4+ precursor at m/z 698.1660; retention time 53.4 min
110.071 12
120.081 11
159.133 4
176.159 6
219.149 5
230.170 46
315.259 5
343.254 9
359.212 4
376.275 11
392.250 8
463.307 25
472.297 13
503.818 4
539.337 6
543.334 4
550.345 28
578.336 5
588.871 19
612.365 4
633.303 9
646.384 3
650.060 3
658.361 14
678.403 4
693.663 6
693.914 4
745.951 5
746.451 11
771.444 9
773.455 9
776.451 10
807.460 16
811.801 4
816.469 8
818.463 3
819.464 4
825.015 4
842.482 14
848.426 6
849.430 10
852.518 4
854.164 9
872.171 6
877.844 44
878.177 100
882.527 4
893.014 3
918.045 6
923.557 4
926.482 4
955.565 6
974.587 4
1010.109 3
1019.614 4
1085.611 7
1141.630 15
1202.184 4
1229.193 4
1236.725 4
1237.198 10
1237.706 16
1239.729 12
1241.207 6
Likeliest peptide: [TMT6plex]-LEGELALADK[TMT6plex]DVAAK[TMT6plex]DSK[TMT6plex] [0.99]
Modified residues: a TMT 6/10/11-plex tag on the N-terminus, a TMT 6/10/11-plex tag on K10, a TMT 6/10/11-plex tag on K15 and a TMT 6/10/11-plex tag on K18 | Calculated mass: 2788.6358 Da | Error: -0.3 ppm | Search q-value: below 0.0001 | Source protein: AHNAK nucleoprotein 2 (Ahnak2, A0A7N9VR94) | Taxon: Mus musculus | Neutral mass: 2788.635 Da | Order not shown by the fragments: G3-E4, A14-K15
Peak assignments: 376.275 (y1) | 463.307 (y2) | 578.336 (y3) | 503.818 (y5++) | 539.337 (y6++) | 588.871 (y7++) | 646.384 (y8++) | 825.015 (y9++) | 550.345 (y9+++) | 882.527 (y10++) | 918.045 (y11++) | 612.365 (y11+++) | 974.587 (y12++) | 650.060 (y12+++) | 1010.109 (y13++) | 773.455 (y16+++) | 816.469 (y17+++) | 343.254 (b1) | 472.297 (b2) | 658.361 (b4) | 771.444 (b5) | 842.482 (b6) | 955.565 (b7) | 1141.630 (b9) | 807.460 (b11++) | 776.451 (b16+++) | 315.259 (a1) | 693.663 (p-H2O++++) | 693.914 (p-NH3++++) | 230.170 (whole tag)

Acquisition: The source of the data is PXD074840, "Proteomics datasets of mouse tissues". Origin (species): Mus musculus. The sample: strain: C57BL/6N; sex: male and female mixed in TMT set. The peptides come from proteins digested with trypsin. Fragmentation by HCD; spectra measured on Orbitrap Exploris 240.